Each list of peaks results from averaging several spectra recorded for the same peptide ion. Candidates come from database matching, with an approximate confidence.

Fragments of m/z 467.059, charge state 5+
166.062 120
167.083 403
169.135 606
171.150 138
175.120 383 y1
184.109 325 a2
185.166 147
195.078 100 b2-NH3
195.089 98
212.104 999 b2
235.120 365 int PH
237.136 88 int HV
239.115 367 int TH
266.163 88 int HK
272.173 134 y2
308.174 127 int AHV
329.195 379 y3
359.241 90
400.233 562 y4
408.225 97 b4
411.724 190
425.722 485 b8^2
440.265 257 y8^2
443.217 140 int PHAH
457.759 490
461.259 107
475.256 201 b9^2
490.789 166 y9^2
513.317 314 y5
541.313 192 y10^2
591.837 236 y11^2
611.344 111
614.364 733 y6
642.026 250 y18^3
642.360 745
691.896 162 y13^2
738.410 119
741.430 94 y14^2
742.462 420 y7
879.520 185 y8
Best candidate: PNPVPHAHVVTTTTHKTLAGPR (prob. 99%)
PTMs: none
Chemical formula: C103H167N33O29
Monoisotopic mass: 2330.2607 Da
Cleavages seen: 15 of 21
Protein: Serine hydroxymethyltransferase (glyA, P0A825)
Protein's organism: Escherichia coli
Order taken from the database: P1-N2, P3-V4, P5-H8, V10-T11

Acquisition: Source organism: Escherichia coli. Precursor fragmentation: HCD.